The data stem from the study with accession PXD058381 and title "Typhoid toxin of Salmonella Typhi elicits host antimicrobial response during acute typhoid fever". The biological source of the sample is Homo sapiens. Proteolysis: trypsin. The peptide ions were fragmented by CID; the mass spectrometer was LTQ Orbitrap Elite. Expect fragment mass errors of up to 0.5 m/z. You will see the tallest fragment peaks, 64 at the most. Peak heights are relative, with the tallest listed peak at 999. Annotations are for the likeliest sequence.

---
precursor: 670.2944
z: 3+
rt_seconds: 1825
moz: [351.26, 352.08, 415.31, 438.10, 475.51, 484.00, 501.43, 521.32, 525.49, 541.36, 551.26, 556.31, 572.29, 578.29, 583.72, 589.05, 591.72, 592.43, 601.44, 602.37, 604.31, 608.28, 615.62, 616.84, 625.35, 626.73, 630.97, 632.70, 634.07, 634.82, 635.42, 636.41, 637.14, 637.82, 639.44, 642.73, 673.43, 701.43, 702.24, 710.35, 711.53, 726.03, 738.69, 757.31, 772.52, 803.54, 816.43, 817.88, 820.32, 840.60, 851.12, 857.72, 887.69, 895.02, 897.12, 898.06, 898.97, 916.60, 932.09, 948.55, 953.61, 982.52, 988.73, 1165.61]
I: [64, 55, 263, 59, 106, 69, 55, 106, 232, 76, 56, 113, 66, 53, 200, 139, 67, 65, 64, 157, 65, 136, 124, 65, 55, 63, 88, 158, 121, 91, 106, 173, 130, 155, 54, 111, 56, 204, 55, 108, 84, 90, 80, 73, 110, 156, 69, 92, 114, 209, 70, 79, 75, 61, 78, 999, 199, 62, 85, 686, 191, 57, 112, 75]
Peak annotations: y5 (604.31), y6 (701.43), y7 2+ (415.31), y9 2+ (525.49), y11 2+ (636.41), y14 2+ (840.60), y15 2+ (898.06), y16 2+ (948.55), y6 isotope (702.24)
Interpretation: ITDNM[+15.9949]FC[+47.9847]AGYKPDEGKR
Reliability: 0.85
Also possible: none found
Modifications: oxidation on M5 and trioxidation on C7
Theoretical neutral mass: 2007.8666 Da
Matched intensity: 36%
Backbone bonds with an ion: 8 of 16
Protein: Prothrombin (F2, P00734)
Position in protein: 544-560
Species: Homo sapiens